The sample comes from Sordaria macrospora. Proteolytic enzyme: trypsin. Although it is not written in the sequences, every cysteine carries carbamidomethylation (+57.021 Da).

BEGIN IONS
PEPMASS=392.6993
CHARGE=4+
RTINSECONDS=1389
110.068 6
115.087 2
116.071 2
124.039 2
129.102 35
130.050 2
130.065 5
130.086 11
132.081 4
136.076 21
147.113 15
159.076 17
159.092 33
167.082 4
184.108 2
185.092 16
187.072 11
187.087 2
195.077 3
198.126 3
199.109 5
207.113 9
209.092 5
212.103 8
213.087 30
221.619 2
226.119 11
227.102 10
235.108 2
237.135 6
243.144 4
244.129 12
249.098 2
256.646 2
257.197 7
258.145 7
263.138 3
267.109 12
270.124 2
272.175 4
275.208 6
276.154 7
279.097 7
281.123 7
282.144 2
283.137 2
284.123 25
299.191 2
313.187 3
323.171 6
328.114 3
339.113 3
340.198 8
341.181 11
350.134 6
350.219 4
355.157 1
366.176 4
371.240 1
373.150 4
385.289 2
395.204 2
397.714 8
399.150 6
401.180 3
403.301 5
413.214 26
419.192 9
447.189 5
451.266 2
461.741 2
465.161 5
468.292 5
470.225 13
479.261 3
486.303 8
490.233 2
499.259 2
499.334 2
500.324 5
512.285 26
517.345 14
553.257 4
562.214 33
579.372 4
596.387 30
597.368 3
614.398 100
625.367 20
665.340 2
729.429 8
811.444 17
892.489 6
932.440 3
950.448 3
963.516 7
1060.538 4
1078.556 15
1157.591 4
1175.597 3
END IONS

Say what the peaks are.
147.113: y1 +K, 276.154: y2 +E, 413.214: y3 +H, 207.113: y3++, 512.285: y4 +V, 256.646: y4++, 625.367: y5 +L, 313.187: y5++, 811.444: y6 +W, 499.259: y8++ +GE, 244.129: b2 +KD, 341.181: b3 +P, 470.225: b4 +E, 129.102: y1-H2O, 130.086: y1-NH3, 258.145: y2-H2O, 395.204: y3-H2O, 397.714: y6-NH3++, 461.741: y7-H2O++, 226.119: b2-H2O, 227.102: b2-NH3, 323.171: b3-H2O, 553.257: b5-H2O, 350.219: LVH internal, 366.176: VHE internal, 373.150: GEW internal, 479.261: LVHE internal, 159.092: imm W

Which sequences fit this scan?
KDPETGEWLVHEK [99%]

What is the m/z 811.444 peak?
The signal at m/z 811.444 corresponds to y6, namely the last 6 residues (WLVHEK), charge 1+.

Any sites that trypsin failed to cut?
missed=1; after K1.